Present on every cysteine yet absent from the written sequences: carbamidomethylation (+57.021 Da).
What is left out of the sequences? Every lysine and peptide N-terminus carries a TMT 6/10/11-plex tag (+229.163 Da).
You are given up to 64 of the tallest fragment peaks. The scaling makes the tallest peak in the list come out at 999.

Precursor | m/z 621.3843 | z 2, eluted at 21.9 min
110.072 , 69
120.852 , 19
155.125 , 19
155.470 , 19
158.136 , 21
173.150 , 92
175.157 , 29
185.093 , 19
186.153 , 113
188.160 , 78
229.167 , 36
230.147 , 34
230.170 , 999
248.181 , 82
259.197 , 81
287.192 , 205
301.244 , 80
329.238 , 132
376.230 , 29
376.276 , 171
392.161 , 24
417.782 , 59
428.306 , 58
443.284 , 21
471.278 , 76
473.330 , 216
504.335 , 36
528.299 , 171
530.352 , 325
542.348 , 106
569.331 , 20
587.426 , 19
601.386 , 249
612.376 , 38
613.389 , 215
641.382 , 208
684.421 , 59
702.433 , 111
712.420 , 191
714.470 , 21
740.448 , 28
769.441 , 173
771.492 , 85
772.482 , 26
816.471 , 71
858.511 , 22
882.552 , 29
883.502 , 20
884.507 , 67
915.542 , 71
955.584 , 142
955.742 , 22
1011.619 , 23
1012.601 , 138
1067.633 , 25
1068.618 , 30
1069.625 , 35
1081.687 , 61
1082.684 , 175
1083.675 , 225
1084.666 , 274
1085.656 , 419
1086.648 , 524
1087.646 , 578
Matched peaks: intact tag 230.17, a1 259.20, b1 287.19, y1 376.28, a3 443.28, b3 471.28, y2 473.33, b4 528.30, y3 530.35, y4 601.39, p-H2O++ 612.38, a5 613.39, b5 641.38, a6 684.42, b6 712.42, y5 714.47, b7 769.44, y6 771.49, y8 955.58
Best candidate: GPSGLAGPK
Estimated confidence: 0.99
Calculated mass: 1240.7545 Da
Error: -0.4 ppm
Explained intensity: 47%
Bond coverage: 7 of 8
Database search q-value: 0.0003
Source protein: Collagen alpha-1(II) chain (COL2A1, P02458)
Neutral mass: 1240.754 Da

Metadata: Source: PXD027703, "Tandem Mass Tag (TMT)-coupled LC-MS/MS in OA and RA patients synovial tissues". The sample under study is from Homo sapiens. Experimental condition: run type: fraction series; material: synovial tissue; mixed groups: rheumatoid arthritis pools and osteoarthritis pools; extract: high pH reversed-phase peptide fraction. The sample was digested using trypsin. Fragmentation: HCD; instrument: Q Exactive.